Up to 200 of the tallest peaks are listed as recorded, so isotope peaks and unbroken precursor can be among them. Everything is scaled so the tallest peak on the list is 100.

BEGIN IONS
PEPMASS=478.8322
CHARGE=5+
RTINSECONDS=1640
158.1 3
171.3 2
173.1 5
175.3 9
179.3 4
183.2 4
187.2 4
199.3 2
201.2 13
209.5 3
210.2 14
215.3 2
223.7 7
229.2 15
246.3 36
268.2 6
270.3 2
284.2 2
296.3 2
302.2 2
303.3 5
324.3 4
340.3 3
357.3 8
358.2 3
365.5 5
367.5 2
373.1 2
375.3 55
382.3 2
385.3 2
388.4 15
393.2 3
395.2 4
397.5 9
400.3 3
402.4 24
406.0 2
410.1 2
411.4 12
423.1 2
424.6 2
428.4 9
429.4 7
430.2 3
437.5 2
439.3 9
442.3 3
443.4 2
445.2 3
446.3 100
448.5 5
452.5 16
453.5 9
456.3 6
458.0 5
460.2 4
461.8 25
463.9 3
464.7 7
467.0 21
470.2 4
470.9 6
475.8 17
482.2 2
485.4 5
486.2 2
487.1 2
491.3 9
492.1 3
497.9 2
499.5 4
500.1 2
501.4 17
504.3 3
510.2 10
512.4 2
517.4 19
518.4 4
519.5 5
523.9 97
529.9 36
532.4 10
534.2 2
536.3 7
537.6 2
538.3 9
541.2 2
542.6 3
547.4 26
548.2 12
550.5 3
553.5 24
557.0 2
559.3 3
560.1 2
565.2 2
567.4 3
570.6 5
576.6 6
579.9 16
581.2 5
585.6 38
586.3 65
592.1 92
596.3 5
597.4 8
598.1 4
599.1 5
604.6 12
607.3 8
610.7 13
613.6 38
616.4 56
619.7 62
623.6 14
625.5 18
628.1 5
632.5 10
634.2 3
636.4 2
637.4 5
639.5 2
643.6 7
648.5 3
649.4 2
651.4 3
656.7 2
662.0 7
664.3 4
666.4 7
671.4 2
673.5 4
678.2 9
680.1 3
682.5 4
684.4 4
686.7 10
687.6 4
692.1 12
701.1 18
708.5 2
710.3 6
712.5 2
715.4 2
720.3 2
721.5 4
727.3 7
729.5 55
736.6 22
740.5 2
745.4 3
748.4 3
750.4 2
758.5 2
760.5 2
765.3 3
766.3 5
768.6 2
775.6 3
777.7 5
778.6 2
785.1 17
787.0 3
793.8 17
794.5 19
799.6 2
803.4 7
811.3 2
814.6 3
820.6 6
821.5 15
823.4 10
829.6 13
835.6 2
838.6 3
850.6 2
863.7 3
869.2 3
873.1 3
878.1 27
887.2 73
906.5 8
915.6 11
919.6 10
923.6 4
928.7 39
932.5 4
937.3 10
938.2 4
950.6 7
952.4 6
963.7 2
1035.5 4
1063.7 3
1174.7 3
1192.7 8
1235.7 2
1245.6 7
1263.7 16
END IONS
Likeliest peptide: EGDLRLHELEAHADADTAAEAR (confidence 99%)
PTMs: none | Elemental formula: C98H156N32O38 | Share of listed intensity explained: 36% | Cleavages seen: 17 of 21 | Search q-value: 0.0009 | Neutral mass: 2389.125 Da | Order taken from the database: E1-G2, D3-L6
Matched peaks:
- y4, 446.3
- b16^3, 592.1
- b16^2, 887.2
- y3, 375.3
- b17-H2O^2, 928.7
- b14^3, 529.9
- y2, 246.3
- b16-H2O^2, 878.1
- b15^3 or b5-H2O, 553.5
- b13^2, 736.6
- y5, 517.4
- b12^2, 701.1
- b17^3, 625.5
- b11, 1263.7
- b7, 821.5
- y2-NH3, 229.2
- b11-H2O^2, 623.6
- b15^2, 829.6
- b12-H2O^2, 692.1
- b7^2, 411.4
- y9, 919.6
- b9^2, 532.4
- b11^2, 632.5
- y4-H2O, 428.4
- y1, 175.3
- b10, 1192.7
- b8, 950.6
- b2, 187.2
- b6, 684.4
- y5 isotope, 518.4
- b9, 1063.7

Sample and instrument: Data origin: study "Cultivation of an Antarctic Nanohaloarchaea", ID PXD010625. Conditions of this sample: run type: fraction series; organism: Candidatus Nanohaloarchaeum antarcticus with Halorubrum lacusprofundi (enrichment co-culture); material: cells (whole cell protein extract); extract: SDS-PAGE gel slice, in-gel trypsin digest; fraction: gel slice below 52 kDa. Protease for the digest: trypsin. These spectra were measured on Orbitrap Fusion Lumos. MS2 resolution: low (0.5 m/z tolerance).